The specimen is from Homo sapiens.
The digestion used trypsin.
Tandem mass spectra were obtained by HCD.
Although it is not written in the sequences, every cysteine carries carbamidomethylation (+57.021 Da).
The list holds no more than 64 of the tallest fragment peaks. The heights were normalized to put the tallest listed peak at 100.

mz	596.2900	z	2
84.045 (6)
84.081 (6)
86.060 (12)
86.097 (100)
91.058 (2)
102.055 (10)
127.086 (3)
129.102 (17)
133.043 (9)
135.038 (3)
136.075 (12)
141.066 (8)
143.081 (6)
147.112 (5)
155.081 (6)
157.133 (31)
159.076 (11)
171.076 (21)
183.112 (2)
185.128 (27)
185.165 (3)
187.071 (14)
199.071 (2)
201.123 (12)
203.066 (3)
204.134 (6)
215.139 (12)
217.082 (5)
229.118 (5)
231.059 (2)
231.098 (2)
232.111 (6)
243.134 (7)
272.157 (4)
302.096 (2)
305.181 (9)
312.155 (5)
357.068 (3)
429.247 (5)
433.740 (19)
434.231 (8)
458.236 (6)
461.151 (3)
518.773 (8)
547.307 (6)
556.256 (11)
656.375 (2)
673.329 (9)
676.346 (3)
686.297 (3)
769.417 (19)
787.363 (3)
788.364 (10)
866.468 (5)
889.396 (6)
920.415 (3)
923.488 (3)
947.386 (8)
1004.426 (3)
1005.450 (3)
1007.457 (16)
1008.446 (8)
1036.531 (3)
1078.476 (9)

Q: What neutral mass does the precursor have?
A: The neutral mass is 1190.565 Da, from (m/z − 1.00728) × 2.

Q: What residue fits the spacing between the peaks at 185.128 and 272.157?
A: The match is serine (S): gap 87.029, residue mass 87.032.

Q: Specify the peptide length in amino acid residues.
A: The peptide has 11 residues.

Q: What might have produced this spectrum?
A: IASDEEIQ[Deamidated]GTK, 99%

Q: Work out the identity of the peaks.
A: y1 147.112; y3 305.181; y4 434.231; y5 547.307; y6 676.346; y8 920.415; y9 1007.457; y10 1078.476; b2 185.128; b3 272.157; y1-H2O 129.102; y7-NH3 788.364; a2 157.133; SDEE internal 461.151; immonium E-H2O 84.045; immonium K-NH3 84.081; immonium L/I 86.097; immonium E 102.055

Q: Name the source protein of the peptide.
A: Palladin (PALLD, Q8WX93), residues 891 to 901.